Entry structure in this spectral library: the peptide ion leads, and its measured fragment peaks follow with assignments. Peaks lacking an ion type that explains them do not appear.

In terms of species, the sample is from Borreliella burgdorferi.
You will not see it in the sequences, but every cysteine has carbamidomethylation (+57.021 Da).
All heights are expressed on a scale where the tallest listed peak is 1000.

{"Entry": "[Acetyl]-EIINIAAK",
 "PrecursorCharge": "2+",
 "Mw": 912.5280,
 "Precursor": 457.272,
 "mz": [84.081, 86.097, 129.103, 130.087, 147.113, 200.140, 218.151, 289.188, 402.272, 484.278, 494.263, 512.273],
 "intensity": [315, 1000, 601, 241, 436, 78, 289, 280, 292, 86, 66, 202],
 "ion": ["immonium K-NH3", "immonium L/I", "y1-H2O", "y1-NH3", "y1", "y2-H2O", "y2", "y3", "y4", "a4", "b4-H2O", "b4"]}
ID confidence: 0.95